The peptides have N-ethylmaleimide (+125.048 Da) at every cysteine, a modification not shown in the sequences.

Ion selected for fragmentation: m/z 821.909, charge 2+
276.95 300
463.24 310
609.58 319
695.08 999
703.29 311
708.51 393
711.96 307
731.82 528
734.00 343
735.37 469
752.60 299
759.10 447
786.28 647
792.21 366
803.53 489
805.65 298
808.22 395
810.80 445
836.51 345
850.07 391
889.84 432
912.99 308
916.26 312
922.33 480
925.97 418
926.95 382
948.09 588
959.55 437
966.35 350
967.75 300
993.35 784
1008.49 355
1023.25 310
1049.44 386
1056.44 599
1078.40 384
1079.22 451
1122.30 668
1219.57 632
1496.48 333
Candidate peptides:
1. FEIMEANITGIGGYK, firm
Formula: C74H115N17O23S | Monoisotopic mass: 1641.8072 Da | Intensity explained: 32% | Bonds covered: 9 of 14 | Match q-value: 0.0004 | Precursor neutral mass: 1641.803 Da | Order not fixed by the main ion series: F1-E2, I3-M4, G10-I11, G12-Y14
Fragment annotation: b2 = 276.95; y7 = 695.08; y8 = 808.22; y9 = 922.33; b8 = 948.09; y10 = 993.35; b9 = 1049.44; y11 = 1122.30; b11 = 1219.57; b14 = 1496.48

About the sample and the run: Protein digestion was performed with trypsin. Instrument = Orbitrap Fusion Lumos; fragmentation = CID. Low-resolution MS/MS; allow 0.5 m/z on fragment masses.